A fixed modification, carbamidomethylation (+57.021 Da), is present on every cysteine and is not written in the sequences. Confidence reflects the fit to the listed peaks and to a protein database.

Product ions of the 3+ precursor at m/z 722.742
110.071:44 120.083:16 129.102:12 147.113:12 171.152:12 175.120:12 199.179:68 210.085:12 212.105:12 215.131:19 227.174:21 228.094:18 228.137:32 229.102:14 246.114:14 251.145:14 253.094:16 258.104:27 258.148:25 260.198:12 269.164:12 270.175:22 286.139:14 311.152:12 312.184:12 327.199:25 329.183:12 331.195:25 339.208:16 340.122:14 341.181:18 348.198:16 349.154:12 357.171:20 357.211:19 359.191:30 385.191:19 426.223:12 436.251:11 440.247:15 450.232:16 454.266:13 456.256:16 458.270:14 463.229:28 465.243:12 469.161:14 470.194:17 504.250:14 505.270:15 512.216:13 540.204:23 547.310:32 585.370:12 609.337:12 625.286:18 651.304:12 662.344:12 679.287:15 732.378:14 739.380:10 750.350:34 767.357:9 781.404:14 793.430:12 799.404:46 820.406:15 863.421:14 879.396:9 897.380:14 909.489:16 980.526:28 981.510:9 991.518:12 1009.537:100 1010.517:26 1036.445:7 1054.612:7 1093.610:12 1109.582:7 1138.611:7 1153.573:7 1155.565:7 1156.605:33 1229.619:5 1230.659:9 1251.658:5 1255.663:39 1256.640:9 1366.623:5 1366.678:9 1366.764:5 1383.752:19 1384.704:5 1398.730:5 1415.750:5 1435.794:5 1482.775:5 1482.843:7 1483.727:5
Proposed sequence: LLTSGIVVQVFPLHDSEALK (prob. 99%)
PTMs: none | Chemical formula: C100H164N24O29 | Calculated mass: 2165.2096 Da | Matched intensity: 38% | Backbone bonds with an ion: 12 of 19 | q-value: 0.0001 | Protein: Anoctamin (ANO10, G1SUV0) | Organism: Oryctolagus cuniculus | Order not shown by the fragments: T3-I6, P12-L13, S16-A18
Peak assignments:
1009.54 → y9
199.18 → a2
799.40 → y7
110.07 → imm(H)
1255.66 → y11
1156.61 → y10
547.31 → y5
359.19 → LTSG internal
463.23 → PLHD internal
258.15 → SGI internal
227.17 → b2
1383.75 → y12
120.08 → imm(F)
909.49 → b17-18^2
505.27 → y9^2
454.27 → b5-18
662.34 → y6
129.10 → y1-18
147.11 → y1
260.20 → y2
585.37 → b6
991.52 → y9-18
1366.68 → y12-17
1138.61 → y10-18
1482.78 → y13

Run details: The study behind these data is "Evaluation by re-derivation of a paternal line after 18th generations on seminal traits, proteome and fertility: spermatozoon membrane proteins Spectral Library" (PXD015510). The sample originates from Oryctolagus cuniculus cuniculus. Protease used: trypsin. Which instrument? TripleTOF 5600.